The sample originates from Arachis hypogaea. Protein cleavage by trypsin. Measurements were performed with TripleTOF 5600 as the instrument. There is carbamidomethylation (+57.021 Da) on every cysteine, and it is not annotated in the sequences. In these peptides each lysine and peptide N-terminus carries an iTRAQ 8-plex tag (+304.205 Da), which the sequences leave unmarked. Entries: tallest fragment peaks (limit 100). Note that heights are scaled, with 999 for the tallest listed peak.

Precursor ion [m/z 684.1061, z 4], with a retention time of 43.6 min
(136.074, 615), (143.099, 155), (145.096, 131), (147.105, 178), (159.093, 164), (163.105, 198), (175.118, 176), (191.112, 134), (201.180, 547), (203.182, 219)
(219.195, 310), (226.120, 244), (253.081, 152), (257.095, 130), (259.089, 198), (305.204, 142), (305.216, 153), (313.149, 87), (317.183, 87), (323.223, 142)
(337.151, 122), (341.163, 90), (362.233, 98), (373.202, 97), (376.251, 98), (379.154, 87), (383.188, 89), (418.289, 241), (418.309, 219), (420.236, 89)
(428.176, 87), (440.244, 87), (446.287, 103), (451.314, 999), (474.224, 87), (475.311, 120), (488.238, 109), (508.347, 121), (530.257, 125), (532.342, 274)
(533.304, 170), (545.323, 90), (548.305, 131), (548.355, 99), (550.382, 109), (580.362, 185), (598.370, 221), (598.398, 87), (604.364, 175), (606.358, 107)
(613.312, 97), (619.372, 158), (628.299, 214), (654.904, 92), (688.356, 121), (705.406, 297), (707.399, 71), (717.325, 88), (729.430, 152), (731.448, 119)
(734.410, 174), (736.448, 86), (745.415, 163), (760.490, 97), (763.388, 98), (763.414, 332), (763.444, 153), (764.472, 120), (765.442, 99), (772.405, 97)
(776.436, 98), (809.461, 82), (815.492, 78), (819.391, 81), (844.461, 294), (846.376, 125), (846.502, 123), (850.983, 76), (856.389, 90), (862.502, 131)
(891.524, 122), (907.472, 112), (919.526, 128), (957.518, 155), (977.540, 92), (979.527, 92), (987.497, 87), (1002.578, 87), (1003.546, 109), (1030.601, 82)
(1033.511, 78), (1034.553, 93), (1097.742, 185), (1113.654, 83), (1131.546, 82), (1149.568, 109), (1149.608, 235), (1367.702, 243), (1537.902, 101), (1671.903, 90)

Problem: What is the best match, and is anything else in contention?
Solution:
1. LNSSGVDGDPQSDSLIDMFK (prob. 0.90)

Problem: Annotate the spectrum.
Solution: {"305.216": "intact tag", "313.149": "internal PQS", "418.289": "b1", "428.176": "internal DPQS", "451.314": "y1", "532.342": "b2", "598.398": "y2", "619.372": "b3", "628.299": "internal PQSDSL", "729.430": "y3", "745.415": "b5-H2O", "763.414": "b5", "844.461": "y4", "862.502": "b6", "977.540": "b7", "1034.553": "b8", "1131.546": "b9-H2O", "1149.568": "b9"}

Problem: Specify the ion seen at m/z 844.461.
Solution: Identity of m/z 844.461: y4 - the last 4 residues (DMFK), charge 1+.

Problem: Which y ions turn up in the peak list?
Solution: y1, y2, y3 and y4.

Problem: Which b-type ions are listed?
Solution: b1, b2, b3, b5, b6, b7, b8 and b9.

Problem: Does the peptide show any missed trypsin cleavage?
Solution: None were missed.